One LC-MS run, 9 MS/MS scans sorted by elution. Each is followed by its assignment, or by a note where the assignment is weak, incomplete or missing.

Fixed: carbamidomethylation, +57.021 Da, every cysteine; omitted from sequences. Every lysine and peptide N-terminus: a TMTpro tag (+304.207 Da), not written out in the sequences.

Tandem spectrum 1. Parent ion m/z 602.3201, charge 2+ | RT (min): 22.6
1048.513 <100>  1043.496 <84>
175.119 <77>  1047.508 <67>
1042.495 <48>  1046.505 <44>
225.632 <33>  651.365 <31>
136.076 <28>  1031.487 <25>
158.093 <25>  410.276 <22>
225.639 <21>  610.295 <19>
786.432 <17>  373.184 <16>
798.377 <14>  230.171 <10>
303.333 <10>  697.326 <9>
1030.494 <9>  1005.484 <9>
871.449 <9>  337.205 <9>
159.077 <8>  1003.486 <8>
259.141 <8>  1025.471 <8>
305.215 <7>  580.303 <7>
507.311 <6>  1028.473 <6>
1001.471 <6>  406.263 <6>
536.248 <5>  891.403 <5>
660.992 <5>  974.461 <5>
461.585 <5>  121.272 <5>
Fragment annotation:
ion	m/z
y1 +R	175.12
y6	610.30
y7 +S	697.33
y8 +T	798.38
b1 +T	406.26
b2 +T	507.31
b4 +SG	651.37
b6 +YG	871.45
y1-NH3	158.09
y2-NH3	259.14
y4-NH3	373.18
y5-NH3	536.25
Y immonium	136.08
cleaved tag	305.22
Suggested sequence: TTSGYGGTR
Reliability: 0.95

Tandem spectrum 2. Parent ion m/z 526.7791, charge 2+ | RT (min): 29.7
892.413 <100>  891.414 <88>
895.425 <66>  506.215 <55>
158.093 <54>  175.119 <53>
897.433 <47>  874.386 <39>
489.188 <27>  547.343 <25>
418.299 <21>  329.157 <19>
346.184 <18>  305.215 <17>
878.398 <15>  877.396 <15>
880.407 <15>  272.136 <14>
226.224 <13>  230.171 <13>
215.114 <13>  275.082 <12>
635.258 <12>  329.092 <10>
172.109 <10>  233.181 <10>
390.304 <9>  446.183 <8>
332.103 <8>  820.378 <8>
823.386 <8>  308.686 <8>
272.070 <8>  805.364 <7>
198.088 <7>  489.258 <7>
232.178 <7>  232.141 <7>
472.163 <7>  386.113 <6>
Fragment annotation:
ion	m/z
y1 +R	175.12
y2 +G	232.14
y4 +GG	346.18
y5 +C	506.22
y6 +E	635.26
b1 +L	418.30
b2 +E	547.34
y1-NH3	158.09
y2-NH3	215.11
y3-NH3	272.14
y4-NH3	329.16
y5-NH3	489.19
a1	390.30
int CGG	275.08
int CGGG	332.10
cleaved tag	305.22
Suggested sequence: LECGGGR
Reliability: 0.80
Not ruled out: other (0.20)

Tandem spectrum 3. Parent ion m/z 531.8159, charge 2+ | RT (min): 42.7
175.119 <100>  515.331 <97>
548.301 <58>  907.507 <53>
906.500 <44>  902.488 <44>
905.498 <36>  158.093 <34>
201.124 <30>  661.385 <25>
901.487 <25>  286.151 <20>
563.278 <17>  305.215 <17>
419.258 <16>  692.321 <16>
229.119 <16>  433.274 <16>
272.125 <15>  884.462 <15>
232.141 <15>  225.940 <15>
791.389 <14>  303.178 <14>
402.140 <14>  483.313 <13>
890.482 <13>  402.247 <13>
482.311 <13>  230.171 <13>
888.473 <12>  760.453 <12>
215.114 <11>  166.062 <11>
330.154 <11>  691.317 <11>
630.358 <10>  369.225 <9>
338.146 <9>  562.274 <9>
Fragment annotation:
ion	m/z
y1 +R	175.12
y2 +G	232.14
y3 +A	303.18
y4 +V	402.25
y5 +I	515.33
y6 +D	630.36
b1 +Q	433.27
b2 +D	548.30
b3 +I	661.39
b4 +V	760.45
y1-NH3	158.09
y2-NH3	215.11
y3-NH3	286.15
int DI-CO	201.12
int DI	229.12
cleaved tag	305.22
Suggested sequence: QDIVAGR
Reliability: 0.95

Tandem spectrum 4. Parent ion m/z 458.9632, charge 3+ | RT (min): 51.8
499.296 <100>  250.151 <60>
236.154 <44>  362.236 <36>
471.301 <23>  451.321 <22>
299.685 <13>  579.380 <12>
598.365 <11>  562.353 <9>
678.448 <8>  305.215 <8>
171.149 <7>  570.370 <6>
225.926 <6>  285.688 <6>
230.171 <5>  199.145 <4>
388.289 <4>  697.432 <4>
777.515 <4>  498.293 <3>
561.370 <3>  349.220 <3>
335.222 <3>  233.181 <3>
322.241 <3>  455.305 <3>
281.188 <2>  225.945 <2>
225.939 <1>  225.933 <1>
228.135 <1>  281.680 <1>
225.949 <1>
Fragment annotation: no ion series assigned
Suggested sequence: unassigned

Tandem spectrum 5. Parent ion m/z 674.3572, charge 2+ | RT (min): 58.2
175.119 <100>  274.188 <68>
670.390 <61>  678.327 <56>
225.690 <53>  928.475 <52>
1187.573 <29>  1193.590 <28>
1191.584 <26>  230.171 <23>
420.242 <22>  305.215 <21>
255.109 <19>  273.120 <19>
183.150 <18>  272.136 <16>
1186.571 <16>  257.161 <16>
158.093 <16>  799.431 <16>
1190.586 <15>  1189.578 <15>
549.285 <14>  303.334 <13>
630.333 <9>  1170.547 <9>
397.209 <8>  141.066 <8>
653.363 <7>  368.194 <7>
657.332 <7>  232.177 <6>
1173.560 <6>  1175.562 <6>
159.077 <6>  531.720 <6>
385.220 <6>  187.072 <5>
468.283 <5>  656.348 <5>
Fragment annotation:
ion	m/z
y1 +R	175.12
y2 +V	274.19
y6	670.39
y7 +E	799.43
y8 +E	928.48
b1 +D	420.24
b2 +E	549.29
b3 +E	678.33
y1-NH3	158.09
y2-NH3	257.16
y3-H2O	385.22
y6-NH3	653.36
int GE-CO	159.08
int GE	187.07
int EPIG	397.21
cleaved tag	305.22
Suggested sequence: DEEPIGEVR
Reliability: 0.75
Not ruled out: other (0.25)

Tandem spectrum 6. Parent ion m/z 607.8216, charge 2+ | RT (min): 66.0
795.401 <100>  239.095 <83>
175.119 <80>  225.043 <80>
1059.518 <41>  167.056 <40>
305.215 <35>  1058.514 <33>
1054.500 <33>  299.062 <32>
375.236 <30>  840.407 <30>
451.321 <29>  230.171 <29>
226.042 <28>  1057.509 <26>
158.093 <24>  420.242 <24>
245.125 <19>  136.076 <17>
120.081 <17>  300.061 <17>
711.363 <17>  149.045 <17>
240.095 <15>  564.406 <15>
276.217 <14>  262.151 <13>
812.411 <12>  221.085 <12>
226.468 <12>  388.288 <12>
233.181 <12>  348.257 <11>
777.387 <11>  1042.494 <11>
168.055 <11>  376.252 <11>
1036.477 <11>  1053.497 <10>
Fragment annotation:
ion	m/z
y1 +R	175.12
y2 +S	262.15
y3 +L	375.24
y7	795.40
b1 +D	420.24
b4 +SFG	711.36
b5 +E	840.41
y1-NH3	158.09
y2-NH3	245.13
y7-H2O	777.39
a5	812.41
F immonium	120.08
cleaved tag	305.22
Suggested sequence: DSFGELSR
Reliability: 0.85
Not ruled out: other (0.15)

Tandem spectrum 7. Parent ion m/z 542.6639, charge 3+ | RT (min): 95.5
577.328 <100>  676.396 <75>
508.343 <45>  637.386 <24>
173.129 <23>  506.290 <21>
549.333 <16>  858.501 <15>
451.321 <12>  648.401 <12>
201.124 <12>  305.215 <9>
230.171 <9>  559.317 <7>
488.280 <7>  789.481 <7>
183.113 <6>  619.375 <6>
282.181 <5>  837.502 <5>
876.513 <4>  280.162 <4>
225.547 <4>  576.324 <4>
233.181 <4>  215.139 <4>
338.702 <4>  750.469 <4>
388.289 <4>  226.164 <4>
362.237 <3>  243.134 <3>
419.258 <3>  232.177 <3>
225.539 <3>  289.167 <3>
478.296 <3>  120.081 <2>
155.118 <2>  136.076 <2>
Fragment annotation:
ion	m/z
y1 +K	451.32
y1++	226.16
y2 +G	508.34
y3 +E	637.39
y4 +I	750.47
b2 +SN	506.29
b3 +A	577.33
b6 +LSV	876.51
y3-H2O	619.38
b2-H2O	488.28
b3-H2O	559.32
b6-H2O	858.50
a2	478.30
a3	549.33
int LS-CO	173.13
int LS-H2O	183.11
int LS	201.12
int IE-CO	215.14
int IE	243.13
cleaved tag	305.22
Suggested sequence: SNALSVIEGK
Reliability: 0.75
Not ruled out: SNALVSIEGK (0.20)
Two adjacent residues could be the other way round.

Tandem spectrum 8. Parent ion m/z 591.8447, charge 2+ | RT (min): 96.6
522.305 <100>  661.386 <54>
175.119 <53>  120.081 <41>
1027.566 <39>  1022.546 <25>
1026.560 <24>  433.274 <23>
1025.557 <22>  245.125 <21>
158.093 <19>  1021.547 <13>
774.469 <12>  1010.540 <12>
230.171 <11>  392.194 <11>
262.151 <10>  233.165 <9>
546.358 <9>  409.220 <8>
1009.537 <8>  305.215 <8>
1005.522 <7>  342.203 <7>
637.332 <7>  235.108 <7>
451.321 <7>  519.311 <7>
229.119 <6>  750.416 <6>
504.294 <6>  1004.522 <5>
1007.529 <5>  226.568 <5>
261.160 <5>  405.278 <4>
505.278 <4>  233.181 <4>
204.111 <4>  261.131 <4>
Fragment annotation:
ion	m/z
y1 +R	175.12
y2 +S	262.15
y3 +F	409.22
y4 +L	522.31
y5 +D	637.33
b2 +LQ	546.36
b3 +D	661.39
b4 +L	774.47
y1-NH3	158.09
y2-NH3	245.13
y3-NH3	392.19
y4-H2O	504.29
y4-NH3	505.28
int DL	229.12
int LF-CO	233.17
int FS	235.11
int LF	261.16
F immonium	120.08
cleaved tag	305.22
Suggested sequence: LQDLFSR
Reliability: 0.60
Not ruled out: QLDLFSR (0.25); other (0.15)
Two adjacent residues could be the other way round.

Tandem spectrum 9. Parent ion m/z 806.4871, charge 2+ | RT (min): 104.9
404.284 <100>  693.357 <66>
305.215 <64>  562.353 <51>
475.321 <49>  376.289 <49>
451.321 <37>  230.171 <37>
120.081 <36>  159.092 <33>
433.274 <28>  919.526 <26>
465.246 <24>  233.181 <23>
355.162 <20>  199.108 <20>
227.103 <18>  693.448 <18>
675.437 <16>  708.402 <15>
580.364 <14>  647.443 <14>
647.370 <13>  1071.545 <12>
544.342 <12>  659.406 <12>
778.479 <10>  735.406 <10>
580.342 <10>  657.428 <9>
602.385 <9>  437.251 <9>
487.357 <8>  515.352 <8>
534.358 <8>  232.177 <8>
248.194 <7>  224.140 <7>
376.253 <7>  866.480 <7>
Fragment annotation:
ion	m/z
y1 +K	451.32
y2 +E	580.36
y3 +I	693.45
b1 +C	465.25
b3 +ID	693.36
b5 +IL	919.53
y2-H2O	562.35
y3-H2O	675.44
a1	437.25
cleaved tag	305.22
Suggested sequence: CIDILIEK
Reliability: 0.70
Not ruled out: other (0.30)

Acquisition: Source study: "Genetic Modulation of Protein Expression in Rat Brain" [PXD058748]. The origin of the sample is Rattus norvegicus. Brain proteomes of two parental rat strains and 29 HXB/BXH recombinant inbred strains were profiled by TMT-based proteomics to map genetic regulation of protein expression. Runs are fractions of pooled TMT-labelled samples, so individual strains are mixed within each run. Experimental condition: material: whole brain. The proteins had been digested by trypsin. MS2 spectra: HCD, acquired on Orbitrap Fusion.